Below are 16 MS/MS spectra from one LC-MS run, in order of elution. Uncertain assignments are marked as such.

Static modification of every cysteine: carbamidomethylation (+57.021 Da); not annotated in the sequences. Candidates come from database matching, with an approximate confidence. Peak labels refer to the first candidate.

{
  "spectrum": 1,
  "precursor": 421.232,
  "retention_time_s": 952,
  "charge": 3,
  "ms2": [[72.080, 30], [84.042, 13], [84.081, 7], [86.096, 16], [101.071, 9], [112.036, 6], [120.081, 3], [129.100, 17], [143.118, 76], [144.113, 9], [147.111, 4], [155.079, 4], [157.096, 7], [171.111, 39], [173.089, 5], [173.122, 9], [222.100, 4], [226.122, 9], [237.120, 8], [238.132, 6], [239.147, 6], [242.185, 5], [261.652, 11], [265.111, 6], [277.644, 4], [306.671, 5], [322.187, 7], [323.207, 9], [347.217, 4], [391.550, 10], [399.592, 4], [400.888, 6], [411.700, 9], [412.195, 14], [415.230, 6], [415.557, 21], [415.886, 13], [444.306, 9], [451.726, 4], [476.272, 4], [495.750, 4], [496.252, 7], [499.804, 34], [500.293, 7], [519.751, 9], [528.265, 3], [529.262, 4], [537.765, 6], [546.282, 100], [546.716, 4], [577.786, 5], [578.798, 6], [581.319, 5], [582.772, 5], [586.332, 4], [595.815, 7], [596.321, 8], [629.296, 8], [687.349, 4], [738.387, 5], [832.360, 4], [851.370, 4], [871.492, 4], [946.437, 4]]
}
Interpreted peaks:
y1+	147.11
y4+	476.27
y9++	495.75
y10++	546.28
y11++	595.82
b2+	171.11
y1-H2O+	129.10
y8-NH3++	451.73
y10-NH3++	537.77
a2+	143.12
prec-H2O+++	415.23
prec-NH3+++	415.56
int TA-H2O	155.08
int TA	173.09
Imm-V	72.08
Imm-E-H2O	84.04
Imm-K-NH3	84.08
Imm-L/I	86.10
y11++ isotope	596.32
Peptide: AVTAKDEAELSK
Conf.: fair

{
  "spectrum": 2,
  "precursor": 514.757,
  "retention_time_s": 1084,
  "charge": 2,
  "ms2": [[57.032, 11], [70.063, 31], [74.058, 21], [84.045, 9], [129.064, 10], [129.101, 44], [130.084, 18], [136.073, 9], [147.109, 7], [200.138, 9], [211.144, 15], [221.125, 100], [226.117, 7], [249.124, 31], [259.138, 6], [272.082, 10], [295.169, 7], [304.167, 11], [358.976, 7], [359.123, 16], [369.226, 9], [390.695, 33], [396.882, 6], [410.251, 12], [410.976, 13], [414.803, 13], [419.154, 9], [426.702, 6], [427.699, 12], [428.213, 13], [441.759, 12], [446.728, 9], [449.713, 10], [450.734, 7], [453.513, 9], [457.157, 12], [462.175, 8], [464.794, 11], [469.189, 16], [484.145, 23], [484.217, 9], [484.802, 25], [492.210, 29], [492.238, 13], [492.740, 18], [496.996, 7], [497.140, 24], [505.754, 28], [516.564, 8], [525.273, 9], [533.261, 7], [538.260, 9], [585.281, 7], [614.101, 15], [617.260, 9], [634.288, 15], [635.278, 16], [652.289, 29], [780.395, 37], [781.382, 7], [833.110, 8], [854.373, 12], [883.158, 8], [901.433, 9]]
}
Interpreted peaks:
y1+	147.11
y5+	652.29
y6+	780.40
y6++	390.70
b2+	249.12
b4+	492.24
y1-H2O+	129.10
y1-NH3+	130.08
y5-H2O+	634.29
y5-NH3+	635.28
a1+	74.06
a2+	221.13
prec-H2O++	505.75
Imm-E-H2O	84.05
Peptide: TFKDENFK
Conf.: good

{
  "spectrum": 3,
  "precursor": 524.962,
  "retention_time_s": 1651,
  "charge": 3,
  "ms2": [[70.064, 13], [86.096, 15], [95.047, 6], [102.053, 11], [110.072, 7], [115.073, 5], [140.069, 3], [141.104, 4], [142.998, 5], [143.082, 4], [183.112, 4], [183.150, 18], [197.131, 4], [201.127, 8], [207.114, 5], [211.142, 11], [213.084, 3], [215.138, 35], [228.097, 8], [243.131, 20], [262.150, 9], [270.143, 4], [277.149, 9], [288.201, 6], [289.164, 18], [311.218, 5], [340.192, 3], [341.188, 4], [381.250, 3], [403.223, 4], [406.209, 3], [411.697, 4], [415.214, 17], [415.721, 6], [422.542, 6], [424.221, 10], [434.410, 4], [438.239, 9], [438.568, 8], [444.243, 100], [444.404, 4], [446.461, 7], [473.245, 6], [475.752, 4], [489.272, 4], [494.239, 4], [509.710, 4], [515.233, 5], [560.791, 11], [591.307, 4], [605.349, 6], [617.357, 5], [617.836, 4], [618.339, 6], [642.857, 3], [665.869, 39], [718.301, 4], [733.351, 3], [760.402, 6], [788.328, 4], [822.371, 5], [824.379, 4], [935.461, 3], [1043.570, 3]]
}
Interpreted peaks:
y2+	289.16
y7+	822.37
y7++	411.70
y8++	475.75
y10++	560.79
y12++	665.87
b2+	243.13
b3+	340.19
b12++	642.86
a2+	215.14
int PLVA	381.25
Imm-P	70.06
Imm-L/I	86.10
Imm-H	110.07
Peptide: LEPLVAKPHSPDNR
Conf.: good

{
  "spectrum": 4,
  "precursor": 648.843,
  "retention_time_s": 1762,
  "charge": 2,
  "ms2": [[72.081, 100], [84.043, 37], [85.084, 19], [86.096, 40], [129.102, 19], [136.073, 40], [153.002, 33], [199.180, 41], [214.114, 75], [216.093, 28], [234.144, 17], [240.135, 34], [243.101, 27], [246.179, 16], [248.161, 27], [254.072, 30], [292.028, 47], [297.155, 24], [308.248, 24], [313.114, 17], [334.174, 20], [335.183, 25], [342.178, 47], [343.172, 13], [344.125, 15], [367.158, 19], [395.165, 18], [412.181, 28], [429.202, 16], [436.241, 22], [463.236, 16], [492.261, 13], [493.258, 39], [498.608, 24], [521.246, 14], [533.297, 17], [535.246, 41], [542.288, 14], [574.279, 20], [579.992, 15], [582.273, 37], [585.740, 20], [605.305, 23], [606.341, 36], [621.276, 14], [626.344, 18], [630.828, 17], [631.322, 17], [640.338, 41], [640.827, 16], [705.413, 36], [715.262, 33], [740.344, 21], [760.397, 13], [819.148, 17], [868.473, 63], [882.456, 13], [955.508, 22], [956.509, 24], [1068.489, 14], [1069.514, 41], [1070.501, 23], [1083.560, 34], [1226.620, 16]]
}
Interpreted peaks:
y2+	248.16
y4+	436.24
y5+	493.26
y6+	606.34
y7+	705.41
y8+	868.47
y9+	955.51
y10+	1083.56
y10++	542.29
b2+	214.11
b3+	342.18
b4+	429.20
y1-H2O+	129.10
b4-NH3+	412.18
prec-NH3++	640.34
Imm-V	72.08
Imm-Q-NH3	84.04
Imm-L/I	86.10
y9+ isotope	956.51
Peptide: VNQSYVIGTSTK
Conf.: firm

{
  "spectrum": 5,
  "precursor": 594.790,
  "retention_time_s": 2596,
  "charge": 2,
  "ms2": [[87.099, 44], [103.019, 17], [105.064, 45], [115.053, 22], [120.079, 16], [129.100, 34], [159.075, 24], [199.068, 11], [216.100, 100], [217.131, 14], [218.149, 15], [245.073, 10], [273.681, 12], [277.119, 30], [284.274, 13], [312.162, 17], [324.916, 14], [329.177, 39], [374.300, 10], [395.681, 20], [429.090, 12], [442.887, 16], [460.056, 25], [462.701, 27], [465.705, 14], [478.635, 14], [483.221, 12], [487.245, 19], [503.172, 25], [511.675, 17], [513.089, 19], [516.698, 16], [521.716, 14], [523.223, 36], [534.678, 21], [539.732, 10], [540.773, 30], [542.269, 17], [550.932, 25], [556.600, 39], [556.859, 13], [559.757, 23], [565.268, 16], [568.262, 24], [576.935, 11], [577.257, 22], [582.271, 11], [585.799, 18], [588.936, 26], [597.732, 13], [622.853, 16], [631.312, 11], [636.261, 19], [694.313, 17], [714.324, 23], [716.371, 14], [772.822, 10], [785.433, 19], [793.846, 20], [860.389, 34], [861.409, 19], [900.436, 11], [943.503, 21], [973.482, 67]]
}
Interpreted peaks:
y2+	218.15
y7+	860.39
y8+	973.48
y8++	487.25
b2+	216.10
b3+	329.18
y5-NH3+	565.27
y9-H2O++	542.27
b2-NH3+	199.07
b3-NH3+	312.16
Imm-F	120.08
Peptide: SQLFMNSYAK
Conf.: good

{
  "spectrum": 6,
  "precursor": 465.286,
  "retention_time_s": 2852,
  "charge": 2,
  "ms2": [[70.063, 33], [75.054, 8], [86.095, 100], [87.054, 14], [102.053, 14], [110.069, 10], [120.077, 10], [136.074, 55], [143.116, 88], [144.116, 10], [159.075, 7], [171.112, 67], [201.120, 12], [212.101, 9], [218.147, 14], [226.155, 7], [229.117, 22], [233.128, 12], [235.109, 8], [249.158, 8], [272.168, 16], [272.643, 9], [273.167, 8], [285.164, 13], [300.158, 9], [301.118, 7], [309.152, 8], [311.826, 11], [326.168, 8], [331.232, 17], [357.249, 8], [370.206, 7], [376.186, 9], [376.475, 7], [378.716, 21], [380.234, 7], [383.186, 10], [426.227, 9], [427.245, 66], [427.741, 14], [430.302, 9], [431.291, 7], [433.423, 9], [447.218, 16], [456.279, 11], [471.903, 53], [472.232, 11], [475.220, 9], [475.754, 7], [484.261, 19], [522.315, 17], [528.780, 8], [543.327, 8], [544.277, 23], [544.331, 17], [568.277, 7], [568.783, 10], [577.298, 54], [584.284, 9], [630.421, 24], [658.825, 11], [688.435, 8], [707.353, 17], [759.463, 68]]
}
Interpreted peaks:
y2+	218.15
y3+	331.23
y4+	430.30
y6+	630.42
y7+	759.46
y7++	380.23
b2+	171.11
b3+	300.16
y2-NH3+	201.12
a2+	143.12
prec-H2O++	456.28
Imm-L/I	86.10
Peptide: GIESIVIAK
Conf.: good

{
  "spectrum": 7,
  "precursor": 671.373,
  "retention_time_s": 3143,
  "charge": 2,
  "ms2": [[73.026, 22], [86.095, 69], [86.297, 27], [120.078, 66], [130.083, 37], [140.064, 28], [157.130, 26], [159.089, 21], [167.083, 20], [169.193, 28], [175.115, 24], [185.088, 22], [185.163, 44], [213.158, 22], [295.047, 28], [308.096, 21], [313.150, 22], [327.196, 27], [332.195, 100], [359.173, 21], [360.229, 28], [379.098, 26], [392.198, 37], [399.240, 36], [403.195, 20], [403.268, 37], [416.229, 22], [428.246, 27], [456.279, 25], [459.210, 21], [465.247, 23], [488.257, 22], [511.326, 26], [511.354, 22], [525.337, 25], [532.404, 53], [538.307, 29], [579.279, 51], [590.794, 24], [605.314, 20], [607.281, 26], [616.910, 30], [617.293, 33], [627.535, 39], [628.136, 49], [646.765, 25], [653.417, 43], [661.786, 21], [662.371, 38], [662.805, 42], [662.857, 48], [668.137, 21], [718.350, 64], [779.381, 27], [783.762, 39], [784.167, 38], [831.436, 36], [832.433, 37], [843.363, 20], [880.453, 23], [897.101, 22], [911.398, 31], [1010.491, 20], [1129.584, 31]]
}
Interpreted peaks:
y5+	488.26
y6+	617.29
y7+	718.35
y8+	831.44
y11+	1129.58
b2+	213.16
b5+	511.33
a2+	185.16
prec-H2O++	662.37
prec-NH3++	662.86
Imm-L/I	86.10
y8+ isotope	832.43
Peptide: LVANLITEAGANR
Conf.: good

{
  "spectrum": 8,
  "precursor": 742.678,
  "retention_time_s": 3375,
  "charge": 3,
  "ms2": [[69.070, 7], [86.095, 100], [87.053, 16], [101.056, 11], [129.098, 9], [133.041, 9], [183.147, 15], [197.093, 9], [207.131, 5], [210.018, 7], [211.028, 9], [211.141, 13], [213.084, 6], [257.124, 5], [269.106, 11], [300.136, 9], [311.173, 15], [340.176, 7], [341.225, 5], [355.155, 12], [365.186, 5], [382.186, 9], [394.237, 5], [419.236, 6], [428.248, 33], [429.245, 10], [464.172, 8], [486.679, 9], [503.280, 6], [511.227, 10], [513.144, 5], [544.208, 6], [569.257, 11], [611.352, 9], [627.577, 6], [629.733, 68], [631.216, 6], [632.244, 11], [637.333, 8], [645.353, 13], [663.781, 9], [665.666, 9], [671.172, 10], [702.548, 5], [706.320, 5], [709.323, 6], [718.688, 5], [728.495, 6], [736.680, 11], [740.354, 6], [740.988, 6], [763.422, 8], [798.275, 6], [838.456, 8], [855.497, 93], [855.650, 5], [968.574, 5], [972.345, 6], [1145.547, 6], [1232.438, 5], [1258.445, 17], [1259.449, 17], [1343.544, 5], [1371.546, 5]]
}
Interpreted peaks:
y6+	645.35
y8+	855.50
y8++	428.25
y9+	968.57
b2+	269.11
b3+	382.19
b4+	511.23
b8+	972.35
b8++	486.68
b11+	1258.45
b11++	629.73
b12+	1371.55
y8-NH3+	838.46
prec-H2O+++	736.68
int IP-CO	183.15
int IP	211.14
int PNV	311.17
Imm-L/I	86.10
Imm-C(cam)	133.04
b11+ isotope	1259.45
Peptide: HMIEDDCADNGIPLPNVTSK
Conf.: good

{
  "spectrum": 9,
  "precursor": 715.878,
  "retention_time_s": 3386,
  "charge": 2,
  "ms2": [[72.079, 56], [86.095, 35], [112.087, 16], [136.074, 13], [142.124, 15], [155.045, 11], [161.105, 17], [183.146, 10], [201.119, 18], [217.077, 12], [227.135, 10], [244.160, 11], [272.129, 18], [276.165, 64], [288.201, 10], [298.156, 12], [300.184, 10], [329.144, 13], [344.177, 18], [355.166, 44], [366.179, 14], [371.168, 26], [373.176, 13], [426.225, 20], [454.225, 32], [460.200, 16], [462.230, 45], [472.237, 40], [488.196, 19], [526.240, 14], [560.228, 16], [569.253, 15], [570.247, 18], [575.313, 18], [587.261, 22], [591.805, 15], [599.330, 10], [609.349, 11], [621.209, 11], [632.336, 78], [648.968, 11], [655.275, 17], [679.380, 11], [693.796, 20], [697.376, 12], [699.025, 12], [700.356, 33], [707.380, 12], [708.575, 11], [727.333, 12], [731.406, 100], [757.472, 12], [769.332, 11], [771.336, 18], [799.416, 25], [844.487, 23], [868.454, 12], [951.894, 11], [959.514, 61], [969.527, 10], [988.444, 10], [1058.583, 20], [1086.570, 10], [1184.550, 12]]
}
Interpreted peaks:
y2+	276.17
y4+	462.23
y5+	575.31
y6+	632.34
y7+	731.41
y8+	844.49
y9+	959.51
y10+	1058.58
b3+	272.13
b4+	373.18
b5+	472.24
b6+	587.26
b7+	700.36
b8+	799.42
b10+	969.53
b4-H2O+	355.17
b5-H2O+	454.23
b6-H2O+	569.25
Imm-V	72.08
Imm-L/I	86.10
Imm-R-NH3	112.09
Peptide: VGDTVDIVGLGETR
Conf.: firm

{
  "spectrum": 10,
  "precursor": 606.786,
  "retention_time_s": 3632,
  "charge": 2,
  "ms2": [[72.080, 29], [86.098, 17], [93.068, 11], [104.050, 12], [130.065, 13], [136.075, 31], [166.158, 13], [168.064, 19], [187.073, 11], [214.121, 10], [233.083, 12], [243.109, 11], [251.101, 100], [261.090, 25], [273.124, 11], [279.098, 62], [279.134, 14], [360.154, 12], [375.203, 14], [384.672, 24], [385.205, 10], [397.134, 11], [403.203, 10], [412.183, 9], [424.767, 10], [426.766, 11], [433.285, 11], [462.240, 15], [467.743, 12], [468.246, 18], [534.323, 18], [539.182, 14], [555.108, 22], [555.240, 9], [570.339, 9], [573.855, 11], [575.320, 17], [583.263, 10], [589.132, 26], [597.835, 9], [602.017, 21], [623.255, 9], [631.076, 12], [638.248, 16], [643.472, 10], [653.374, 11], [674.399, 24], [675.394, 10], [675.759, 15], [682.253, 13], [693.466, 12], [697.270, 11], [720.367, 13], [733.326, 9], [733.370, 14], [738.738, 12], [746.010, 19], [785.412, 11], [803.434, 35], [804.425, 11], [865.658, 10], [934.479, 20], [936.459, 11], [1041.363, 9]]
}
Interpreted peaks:
y3+	375.20
y4+	462.24
y5+	575.32
y6+	674.40
y7+	803.43
y8+	934.48
y8++	467.74
b2+	279.10
b4+	539.18
b5+	638.25
y7-H2O+	785.41
b2-H2O+	261.09
b6-H2O+	733.33
a2+	251.10
Imm-V	72.08
Imm-L/I	86.10
Imm-M	104.05
Imm-Y	136.08
Peptide: DYMEVLSPMK
Conf.: firm

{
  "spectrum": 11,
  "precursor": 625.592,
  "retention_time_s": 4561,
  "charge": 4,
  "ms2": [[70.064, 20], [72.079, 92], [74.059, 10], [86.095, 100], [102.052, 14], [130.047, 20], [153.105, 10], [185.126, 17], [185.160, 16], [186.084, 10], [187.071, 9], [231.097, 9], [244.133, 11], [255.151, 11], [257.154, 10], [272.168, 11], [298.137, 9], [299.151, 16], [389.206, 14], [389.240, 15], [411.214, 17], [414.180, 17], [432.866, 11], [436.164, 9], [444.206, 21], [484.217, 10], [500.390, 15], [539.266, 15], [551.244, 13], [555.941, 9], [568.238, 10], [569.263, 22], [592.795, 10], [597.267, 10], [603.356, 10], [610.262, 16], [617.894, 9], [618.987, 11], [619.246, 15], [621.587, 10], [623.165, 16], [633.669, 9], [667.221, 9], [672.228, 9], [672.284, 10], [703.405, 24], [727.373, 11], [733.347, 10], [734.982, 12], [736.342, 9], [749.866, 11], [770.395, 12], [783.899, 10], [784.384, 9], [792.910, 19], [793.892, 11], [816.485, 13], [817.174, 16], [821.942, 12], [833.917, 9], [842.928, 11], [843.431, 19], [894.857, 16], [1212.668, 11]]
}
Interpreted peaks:
y1++	74.06
y3+	389.24
y6+	703.41
y7+	816.49
b2+	185.13
b6+	727.37
b14++	792.91
y11-H2O+	1212.67
y15-NH3++	821.94
b14-H2O++	783.90
b14-NH3++	784.38
b15-NH3++	833.92
int TNVE	444.21
Imm-V	72.08
Imm-L/I	86.10
Peptide: LAHLYEIGEDKDLSVLTNVELK
Conf.: good

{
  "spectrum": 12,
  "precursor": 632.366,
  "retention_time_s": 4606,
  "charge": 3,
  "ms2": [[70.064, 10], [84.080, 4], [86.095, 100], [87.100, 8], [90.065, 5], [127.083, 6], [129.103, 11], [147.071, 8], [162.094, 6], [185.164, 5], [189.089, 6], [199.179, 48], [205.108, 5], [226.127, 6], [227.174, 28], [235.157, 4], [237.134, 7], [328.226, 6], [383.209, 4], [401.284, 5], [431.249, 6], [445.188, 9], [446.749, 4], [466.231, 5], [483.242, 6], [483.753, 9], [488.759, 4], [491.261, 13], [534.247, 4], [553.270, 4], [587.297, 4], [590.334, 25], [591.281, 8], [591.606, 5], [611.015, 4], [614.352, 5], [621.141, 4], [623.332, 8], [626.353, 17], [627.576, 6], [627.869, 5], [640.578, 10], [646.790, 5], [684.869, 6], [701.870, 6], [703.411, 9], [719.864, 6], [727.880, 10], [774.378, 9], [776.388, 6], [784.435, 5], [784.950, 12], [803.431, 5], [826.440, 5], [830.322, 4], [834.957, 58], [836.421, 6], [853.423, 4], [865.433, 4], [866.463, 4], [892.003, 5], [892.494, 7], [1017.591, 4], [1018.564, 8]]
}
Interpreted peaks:
y4+	491.26
y5+	590.33
y6+	703.41
y9+	1017.59
y13++	727.88
y14++	784.44
y15++	834.96
b2+	227.17
b3+	328.23
y1-H2O+	129.10
y15-NH3++	826.44
b8-NH3++	431.25
b16-NH3++	866.46
a2+	199.18
prec-H2O+++	626.35
int HV	237.13
Imm-K-NH3	84.08
Imm-L/I	86.10
Peptide: LLTISNHVSNILVMVNK
Conf.: good

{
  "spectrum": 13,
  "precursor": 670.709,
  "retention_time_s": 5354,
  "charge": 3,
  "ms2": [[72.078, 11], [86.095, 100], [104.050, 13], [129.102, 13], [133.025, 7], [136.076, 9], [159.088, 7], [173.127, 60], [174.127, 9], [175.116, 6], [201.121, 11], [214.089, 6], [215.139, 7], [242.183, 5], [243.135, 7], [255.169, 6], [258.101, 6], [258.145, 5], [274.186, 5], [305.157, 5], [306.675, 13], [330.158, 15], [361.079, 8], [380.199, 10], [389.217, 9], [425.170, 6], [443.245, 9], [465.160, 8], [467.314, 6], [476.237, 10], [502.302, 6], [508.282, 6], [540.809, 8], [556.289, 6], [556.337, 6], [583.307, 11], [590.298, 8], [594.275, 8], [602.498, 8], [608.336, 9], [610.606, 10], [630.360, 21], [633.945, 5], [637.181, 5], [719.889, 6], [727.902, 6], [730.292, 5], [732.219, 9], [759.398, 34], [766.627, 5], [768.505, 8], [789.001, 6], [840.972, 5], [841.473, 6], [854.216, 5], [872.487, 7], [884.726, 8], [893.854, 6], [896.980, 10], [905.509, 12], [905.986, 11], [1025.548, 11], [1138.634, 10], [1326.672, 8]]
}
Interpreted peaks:
y1+	175.12
y2+	274.19
y3+	389.22
y4+	502.30
y5+	630.36
y6+	759.40
y6++	380.20
y7+	872.49
y11+	1326.67
y12++	727.90
y14++	840.97
y15++	905.51
b2+	201.12
b4+	443.25
b5+	556.34
b9+	1025.55
b10+	1138.63
y4-NH3++	243.14
y5-H2O++	306.68
y15-NH3++	896.98
a2+	173.13
int LK	242.18
Imm-V	72.08
Imm-L/I	86.10
y14++ isotope	841.47
Peptide: SIELLKPDELIEQLDVR
Conf.: firm

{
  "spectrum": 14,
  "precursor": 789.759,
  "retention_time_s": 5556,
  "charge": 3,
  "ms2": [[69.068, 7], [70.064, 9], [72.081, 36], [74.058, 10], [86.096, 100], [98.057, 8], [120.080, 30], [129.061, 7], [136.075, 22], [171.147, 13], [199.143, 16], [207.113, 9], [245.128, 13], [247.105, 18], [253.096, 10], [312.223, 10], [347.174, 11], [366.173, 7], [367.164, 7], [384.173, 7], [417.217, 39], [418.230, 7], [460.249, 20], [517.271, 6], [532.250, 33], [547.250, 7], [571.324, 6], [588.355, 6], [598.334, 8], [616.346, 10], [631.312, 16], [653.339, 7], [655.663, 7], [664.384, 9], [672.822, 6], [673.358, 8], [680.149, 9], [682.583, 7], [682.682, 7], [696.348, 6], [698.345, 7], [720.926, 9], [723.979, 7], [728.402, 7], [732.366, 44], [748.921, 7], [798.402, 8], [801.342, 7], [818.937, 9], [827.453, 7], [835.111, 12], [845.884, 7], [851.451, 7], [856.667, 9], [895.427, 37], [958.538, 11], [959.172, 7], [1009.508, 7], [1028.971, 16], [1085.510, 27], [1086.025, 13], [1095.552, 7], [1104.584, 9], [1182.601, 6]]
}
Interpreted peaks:
y4+	417.22
y5+	532.25
y6+	631.31
y7+	732.37
y8+	895.43
y10+	1095.55
b4+	347.17
b5+	460.25
b6+	517.27
b7+	616.35
b8+	673.36
b11+	958.54
y13-H2O++	696.35
y22-NH3++	1104.58
b7-H2O+	598.33
b10-H2O+	827.45
a7+	588.36
Imm-V	72.08
Imm-L/I	86.10
Imm-F	120.08
Imm-Y	136.08
Peptide: AAFGLGVGATILNSSLYTVDGGQR
Conf.: good

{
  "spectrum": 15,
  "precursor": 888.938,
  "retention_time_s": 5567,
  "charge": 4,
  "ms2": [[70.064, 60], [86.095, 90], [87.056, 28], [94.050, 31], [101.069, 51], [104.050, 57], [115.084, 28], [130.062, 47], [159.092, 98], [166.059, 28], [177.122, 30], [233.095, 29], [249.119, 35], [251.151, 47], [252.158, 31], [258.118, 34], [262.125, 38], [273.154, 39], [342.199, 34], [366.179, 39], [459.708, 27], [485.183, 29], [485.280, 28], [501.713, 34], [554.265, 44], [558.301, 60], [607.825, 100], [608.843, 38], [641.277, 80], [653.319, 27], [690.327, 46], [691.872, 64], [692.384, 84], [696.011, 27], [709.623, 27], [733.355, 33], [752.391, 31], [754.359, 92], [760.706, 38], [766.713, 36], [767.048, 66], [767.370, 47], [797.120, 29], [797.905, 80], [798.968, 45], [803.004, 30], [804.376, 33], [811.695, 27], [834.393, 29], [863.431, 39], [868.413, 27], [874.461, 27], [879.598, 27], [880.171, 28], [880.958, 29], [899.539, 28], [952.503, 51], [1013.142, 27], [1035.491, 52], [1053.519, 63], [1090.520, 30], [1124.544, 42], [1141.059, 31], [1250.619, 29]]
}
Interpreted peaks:
y5+	641.28
y6+	754.36
y8+	1053.52
y9+	1124.54
b2+	251.15
b3+	366.18
b10++	558.30
b11++	607.83
b13++	691.87
b15++	797.91
b16++	863.43
b22+++	766.71
b24++	1250.62
y9-NH3++	554.27
b21-NH3++	1090.52
b22-NH3++	1141.06
int TM	233.10
int DLI	342.20
Imm-P	70.06
Imm-L/I	86.10
Imm-N	87.06
Imm-Q	101.07
Imm-M	104.05
Imm-W	159.09
b22+++ isotope	767.05
Peptide: IHDLIGIHTDVPAPDMGTNAQTMAWILDEYSK
Conf.: good

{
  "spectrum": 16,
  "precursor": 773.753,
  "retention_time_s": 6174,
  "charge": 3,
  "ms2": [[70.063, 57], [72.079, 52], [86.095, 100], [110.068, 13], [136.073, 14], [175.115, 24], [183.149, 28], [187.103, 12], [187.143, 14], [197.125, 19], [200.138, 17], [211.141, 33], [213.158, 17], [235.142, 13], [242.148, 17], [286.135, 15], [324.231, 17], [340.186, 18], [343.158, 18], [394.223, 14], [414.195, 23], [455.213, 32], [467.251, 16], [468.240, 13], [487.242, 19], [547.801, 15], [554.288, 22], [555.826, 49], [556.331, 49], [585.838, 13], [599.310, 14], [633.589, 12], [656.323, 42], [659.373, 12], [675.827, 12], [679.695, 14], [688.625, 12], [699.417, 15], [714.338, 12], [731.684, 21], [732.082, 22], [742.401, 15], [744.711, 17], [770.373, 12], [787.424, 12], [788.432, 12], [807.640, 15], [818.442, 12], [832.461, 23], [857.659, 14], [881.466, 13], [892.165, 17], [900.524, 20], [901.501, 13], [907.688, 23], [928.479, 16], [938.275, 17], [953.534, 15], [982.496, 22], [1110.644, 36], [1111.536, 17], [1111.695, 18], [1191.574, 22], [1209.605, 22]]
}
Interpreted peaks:
y1+	175.12
y5+	659.37
y6+	787.42
y6++	394.22
y7+	900.52
y9+	1110.64
y9++	555.83
y14++	832.46
y16++	953.53
b3+	286.14
b4+	343.16
b5+	414.20
b7+	656.32
b12+	1209.61
b12-H2O+	1191.57
int LGA	242.15
int ELP	340.19
int PIED	455.21
Imm-P	70.06
Imm-V	72.08
Imm-L/I	86.10
y9++ isotope	556.33
y6+ isotope	788.43
Peptide: GDLGAELPIEDVPLLQEEIIR
Conf.: good

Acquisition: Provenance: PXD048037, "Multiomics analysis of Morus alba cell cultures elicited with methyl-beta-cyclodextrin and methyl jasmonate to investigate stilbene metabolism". Material from Morus alba was analysed. The sample: material: suspension culture cells; extract: total protein, phenol extraction, tryptic digest; time: 24 h. The digest was prepared with trypsin. MS2 spectra: CID, acquired on 6550 iFunnel Q-TOF LC/MS.